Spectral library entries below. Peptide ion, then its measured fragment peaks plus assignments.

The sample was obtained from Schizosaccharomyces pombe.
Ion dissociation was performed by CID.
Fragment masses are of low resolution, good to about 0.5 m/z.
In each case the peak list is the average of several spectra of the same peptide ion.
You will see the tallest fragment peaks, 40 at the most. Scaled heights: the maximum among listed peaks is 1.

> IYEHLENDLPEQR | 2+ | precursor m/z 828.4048
303.20:0.259 "y2"
529.30:0.905 "y4"
530.40:0.145 "y4 M+1"
543.30:0.113 "b4"
625.80:0.296 "y10++"
628.50:0.085
642.40:1.000 "y5"
643.40:0.150 "y5 M+1"
656.40:0.259 "b5"
681.40:0.096 "y11-H2O++"
690.30:0.128 "y11++"
714.90:0.102
757.40:0.129 "y6"
758.50:0.106
772.00:0.117 "y12++"
774.60:0.093
775.90:0.115
785.40:0.180 "b6"
792.60:0.115
793.30:0.138
801.60:0.161
806.10:0.214
807.70:0.134
810.30:0.283
811.30:0.149
813.70:0.479
819.70:0.258 "parent-H2O++"
871.50:0.262 "y7"
899.30:0.115
908.50:0.106
1000.50:0.534 "y8"
1001.30:0.175
1014.40:0.681 "b8"
1015.40:0.236 "b8 M+1"
1110.70:0.114
1113.60:0.333 "y9"
1114.30:0.102
1127.50:0.910 "b9"
1128.60:0.299 "b9 M+1"
1353.50:0.126
Probability: 99%

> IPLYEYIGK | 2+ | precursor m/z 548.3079
183.20:0.040 "a2"
211.20:0.043 "b2"
288.20:0.167
428.30:0.174
477.90:0.460
480.30:0.045 "y4"
492.00:1.000 "y8++"
492.80:0.131
503.30:0.049
512.90:0.061
513.80:0.038
518.30:0.049
521.20:0.046
522.20:0.065
525.60:0.055
526.80:0.053
527.50:0.074
530.30:0.082
531.40:0.043
533.80:0.065
537.10:0.075
537.50:0.045
539.20:0.488 "parent-H2O++"
540.00:0.090
609.40:0.080 "y5"
621.40:0.124
622.40:0.052
650.60:0.076
661.50:0.048
667.40:0.099
668.30:0.064
674.00:0.040
728.50:0.039
772.30:0.223 "y6"
773.30:0.070 "y6 M+1"
809.50:0.110
885.40:0.194 "y7"
886.40:0.077 "y7 M+1"
982.50:0.136 "y8"
983.50:0.058 "y8 M+1"
Probability: 99%

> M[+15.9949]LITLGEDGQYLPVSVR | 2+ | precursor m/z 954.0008
361.30:0.066 "y3"
374.30:0.040 "b3"
557.40:1.000 "y5"
558.40:0.135 "y5 M+1"
670.50:0.227 "y6"
671.50:0.052 "y6 M+1"
833.50:0.124 "y7"
889.40:0.055 "b8"
901.00:0.052
904.00:0.047
918.80:0.057
922.10:0.041
923.00:0.036
927.30:0.050
932.20:0.041
936.20:0.121
937.50:0.048
1018.60:0.122 "y9"
1074.50:0.071 "b10"
1133.60:0.119 "y10"
1134.50:0.036 "y10 M+1"
1219.50:0.079 "b11-H2O"
1220.50:0.043
1237.40:0.153 "b11"
1238.60:0.055 "b11 M+1"
1262.60:0.053 "y11"
1286.60:0.044
1314.40:0.043
1319.60:0.266 "y12"
1320.60:0.102 "y12 M+1"
1332.50:0.243 "b12-H2O"
1333.40:0.102 "b12-H2O M+1"
1350.50:0.605 "b12"
1351.60:0.213 "b12 M+1"
1432.70:0.065 "y13"
1533.70:0.151 "y14"
1534.70:0.070 "y14 M+1"
1546.70:0.129 "b14"
1547.70:0.058 "b14 M+1"
1732.80:0.059 "b16"
Probability: 99%

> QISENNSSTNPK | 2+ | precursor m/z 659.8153
242.10:0.145 "b2"
244.20:0.424 "y2"
331.20:0.187
358.20:0.241 "y3"
408.20:0.198
410.10:0.224
428.30:0.207
430.40:0.133
440.30:0.152 "b4-H2O"
459.60:0.175
464.20:0.145
478.30:0.183
488.30:0.128
494.40:0.184
497.20:0.169
513.40:0.310
529.80:0.290
570.00:0.218
579.40:0.177
580.40:0.320
633.20:0.622 "y6"
634.20:0.302 "y6 M+1"
701.90:0.154
747.30:0.338 "y7"
757.60:0.158
784.50:0.128
811.70:0.176
861.50:0.664 "y8"
868.60:0.213
909.10:0.145
944.40:0.134 "b9-NH3"
1022.40:0.168
1023.70:0.158
1042.30:0.137
1057.50:0.230 "b10-H2O"
1058.40:0.251 "b10-NH3"
1059.40:0.242
1075.60:0.175 "b10"
1077.40:1.000 "y10"
1078.40:0.258 "y10 M+1"
Probability: 99%

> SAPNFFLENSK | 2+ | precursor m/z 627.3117
348.20:0.019 "y3"
477.30:0.024 "y4"
481.30:0.020
517.30:0.013 "b5"
539.70:0.053
540.40:0.024
548.20:1.000 "y9++"
549.40:0.110
576.20:0.011
577.10:0.017
590.40:0.029 "y5"
591.40:0.025
592.10:0.013
600.20:0.025
609.30:0.053
610.00:0.018
614.80:0.015
618.00:0.073
619.00:0.024
646.40:0.013
664.30:0.010 "b6"
668.50:0.016
737.30:0.048 "y6"
738.40:0.017 "y6 M+1"
768.20:0.034
768.90:0.040
769.60:0.010
793.30:0.011
884.40:0.022 "y7"
906.30:0.011
1095.50:0.031 "y9"
Probability: 99%

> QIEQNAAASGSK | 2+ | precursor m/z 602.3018
291.20:0.017 "y3"
354.00:0.012
378.30:0.062 "y4"
388.30:0.012
417.40:0.015
449.30:0.060 "y5"
473.40:0.021
481.70:0.025 "y10++"
487.30:0.018
520.30:0.073 "y6"
521.30:0.010 "y6 M+1"
549.10:0.017
552.70:0.022
553.50:0.022
558.30:0.017
563.90:0.013
566.50:0.018
567.20:0.014
576.40:0.013
579.50:0.017
584.40:0.150
585.20:0.073
589.90:0.016
591.40:0.050 "y7"
593.40:1.000 "parent-H2O++"
667.30:0.091 "b6-NH3"
668.40:0.017 "b6-NH3 M+1"
705.30:0.053 "y8"
706.40:0.015 "y8 M+1"
738.20:0.038
739.40:0.012
809.40:0.031 "b8-NH3"
816.50:0.011
833.50:0.021 "y9"
896.50:0.015
962.50:0.049 "y10"
963.50:0.015 "y10 M+1"
Probability: 99%